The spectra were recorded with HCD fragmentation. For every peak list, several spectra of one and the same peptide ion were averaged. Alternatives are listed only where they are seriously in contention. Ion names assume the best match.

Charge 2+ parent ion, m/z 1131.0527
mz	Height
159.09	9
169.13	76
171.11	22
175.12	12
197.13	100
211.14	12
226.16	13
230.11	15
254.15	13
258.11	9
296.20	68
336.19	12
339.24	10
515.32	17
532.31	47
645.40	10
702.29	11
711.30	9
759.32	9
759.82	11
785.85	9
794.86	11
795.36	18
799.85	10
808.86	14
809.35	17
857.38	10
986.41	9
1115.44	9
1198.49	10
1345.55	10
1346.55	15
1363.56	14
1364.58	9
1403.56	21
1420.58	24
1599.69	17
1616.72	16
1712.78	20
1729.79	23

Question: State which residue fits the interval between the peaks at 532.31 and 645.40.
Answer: Spacing 113.09 -> leucine or isoleucine (L/I), residue mass 113.08.

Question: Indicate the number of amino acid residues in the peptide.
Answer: 20 residues long.

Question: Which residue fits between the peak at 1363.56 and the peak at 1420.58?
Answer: A gap of 57.02 fits glycine (G), residue mass 57.02.

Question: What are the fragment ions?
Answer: 336.19 y3; 532.31 y5; 645.40 y6; 258.11 b2; 986.41 b8; 1115.44 b9; 1363.56 b11; 1420.58 b12; 759.32 b13++; 1616.72 b14; 808.86 b14++; 1729.79 b15; 702.29 b6-H2O; 1198.49 b10-H2O; 1345.55 b11-H2O; 1346.55 b11-NH3; 1403.56 b12-NH3; 1599.69 b14-NH3; 799.85 b14-H2O++; 1712.78 b15-NH3; 230.11 a2; 169.13 internal-PV-CO; 171.11 internal-VA; 197.13 internal-PV; 211.14 internal-LP; 254.15 internal-GPV; 296.20 internal-PVV; 759.82 b13++ M+1; 809.35 b14++ M+1; 1364.58 b11 M+1

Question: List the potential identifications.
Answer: QEMSIMHEETFGPVLPVVAF
Estimated confidence: secure

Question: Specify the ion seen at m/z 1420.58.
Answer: The ion b12 accounts for m/z 1420.58: the first 12 residues (QEMSIMHEETFG), charge 1+.

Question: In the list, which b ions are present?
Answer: b2, b8, b9, b11, b12, b13, b14 and b15.

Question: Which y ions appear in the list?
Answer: y3, y5 and y6.